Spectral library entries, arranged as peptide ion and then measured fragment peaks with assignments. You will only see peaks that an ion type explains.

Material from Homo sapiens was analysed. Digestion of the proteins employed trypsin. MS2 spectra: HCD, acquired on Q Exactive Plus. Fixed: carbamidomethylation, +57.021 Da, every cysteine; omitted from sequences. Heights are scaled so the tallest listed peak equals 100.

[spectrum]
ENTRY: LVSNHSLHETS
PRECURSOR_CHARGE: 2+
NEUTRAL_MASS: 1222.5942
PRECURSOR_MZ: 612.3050
| mz | Height | label |
| ----- | ----- | ----- |
| 185.165 | 100 | a2 |
| 189.087 | 7 | y2-18 |
| 207.099 | 12 | y2 |
| 213.160 | 28 | b2 |
| 338.182 | 12 | internal HSL |
| 339.141 | 8 | internal SNH |
| 426.173 | 10 | internal SNHS |
| 444.742 | 16 | b8(2+) |
| 455.186 | 8 | y4-18 |
| 473.200 | 13 | y4 |
| 506.223 | 7 | y9(2+) |
| 509.261 | 9 | b9(2+) |
| 638.328 | 8 | b6 |
| 751.406 | 8 | b7 |
| 993.440 | 7 | y9-18 |
| 1011.451 | 14 | y9 |
ID confidence: confident, 98%